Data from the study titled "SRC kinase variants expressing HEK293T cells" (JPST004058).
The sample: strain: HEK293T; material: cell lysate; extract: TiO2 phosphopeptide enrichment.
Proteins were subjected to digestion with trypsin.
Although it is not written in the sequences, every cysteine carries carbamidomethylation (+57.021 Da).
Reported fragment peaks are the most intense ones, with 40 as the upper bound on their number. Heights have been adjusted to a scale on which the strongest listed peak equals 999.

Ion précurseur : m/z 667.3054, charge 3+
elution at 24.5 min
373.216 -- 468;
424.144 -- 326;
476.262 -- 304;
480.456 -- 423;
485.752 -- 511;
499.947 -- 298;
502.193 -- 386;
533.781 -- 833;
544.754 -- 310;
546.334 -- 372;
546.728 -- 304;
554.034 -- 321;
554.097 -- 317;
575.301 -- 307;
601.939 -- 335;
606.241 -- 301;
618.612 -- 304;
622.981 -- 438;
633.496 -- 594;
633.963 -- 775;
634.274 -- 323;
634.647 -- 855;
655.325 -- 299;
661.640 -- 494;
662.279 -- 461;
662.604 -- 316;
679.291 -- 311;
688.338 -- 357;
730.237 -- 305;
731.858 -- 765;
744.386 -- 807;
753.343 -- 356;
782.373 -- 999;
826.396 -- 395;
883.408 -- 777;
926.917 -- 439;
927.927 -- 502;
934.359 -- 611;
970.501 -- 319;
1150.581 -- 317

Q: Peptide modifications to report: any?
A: Yes, the following: phosphorylation on T8.

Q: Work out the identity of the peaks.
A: 373.216 y3 +PTR; 744.386 y6 +EEL; 533.781 y9 2+ +PPQ; 688.338 y11 2+ +KT(ph); 731.858 y12 2+ +S; 782.373 y13 2+ +T; 883.408 y15 2+ +DS; 926.917 y16 2+ +S; 753.343 b7; 934.359 b8 +T(ph); 575.301 y10-H3PO4 2+; 634.647 parent-H3PO4 3+; 661.640 parent-NH3 3+

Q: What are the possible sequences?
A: FSDSTSKT(ph)PPQEELPTR (high, 90%); FSDSTS(ph)KTPPQEELPTR (very low, 5%)
The fragments leave the site open.

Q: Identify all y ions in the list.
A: y3, y6, y9, y11, y12, y13, y15 and y16.

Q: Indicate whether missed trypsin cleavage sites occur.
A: Yes, 1; the enzyme did not cut after K7.

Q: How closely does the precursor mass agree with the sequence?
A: Theory gives m/z 667.3051; the error is then +0.4 ppm.

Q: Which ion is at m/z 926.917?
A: The annotation at m/z 926.917 is y16 2+, which stands for the last 16 residues (SDSTSKTPPQEELPTR), charge 2+.